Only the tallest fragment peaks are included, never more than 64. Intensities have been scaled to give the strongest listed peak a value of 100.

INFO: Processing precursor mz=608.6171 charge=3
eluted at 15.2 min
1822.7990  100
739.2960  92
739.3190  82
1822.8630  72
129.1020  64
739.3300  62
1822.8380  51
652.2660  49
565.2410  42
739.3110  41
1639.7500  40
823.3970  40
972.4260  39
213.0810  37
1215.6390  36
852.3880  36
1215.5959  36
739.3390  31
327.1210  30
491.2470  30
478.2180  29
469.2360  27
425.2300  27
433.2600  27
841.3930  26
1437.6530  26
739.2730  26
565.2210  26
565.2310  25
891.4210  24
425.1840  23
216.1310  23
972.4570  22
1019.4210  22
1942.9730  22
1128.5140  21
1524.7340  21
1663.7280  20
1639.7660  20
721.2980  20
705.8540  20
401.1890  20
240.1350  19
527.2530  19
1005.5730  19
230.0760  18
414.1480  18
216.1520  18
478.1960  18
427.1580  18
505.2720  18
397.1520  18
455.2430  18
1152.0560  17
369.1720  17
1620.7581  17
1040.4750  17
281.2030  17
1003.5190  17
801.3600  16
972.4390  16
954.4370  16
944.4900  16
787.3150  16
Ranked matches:
1) SPDNIEKGMISSSKTDD, secure, 99%
Modified residues: none
Bonds covered: 11 of 16
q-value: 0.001
Organism: Homo sapiens
Observed mass: 1822.829 Da
Assigned peaks:
y4: 478.2180
y5 +S: 565.2410
y6 +S: 652.2660
y7 +S: 739.3110
y8 +I: 852.3880
y10 +GM: 1040.4750
y13++ +IEK: 705.8540
y14 +N: 1524.7340
y15 +D: 1639.7500
b4: 414.1480
b5 +I: 527.2530
b8 +EKG: 841.3930
b9 +M: 972.4390
y7-H2O: 721.2980
b8-H2O: 823.3970
b9-H2O: 954.4370

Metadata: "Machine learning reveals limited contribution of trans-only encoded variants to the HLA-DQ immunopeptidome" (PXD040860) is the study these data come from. The analysed material came from Homo sapiens. Sample conditions: run type: fraction series; strain: IHW09043; material: HLA-homozygous B lymphoblastoid cells; medium: RPMI with 15% fetal bovine serum and sodium pyruvate; extract: HLA-DQ-bound peptides (SPVL3 antibody affinity eluate); fraction: RP-HPLC fraction 17. Digestion enzyme: none used. Instrument: TripleTOF 5600.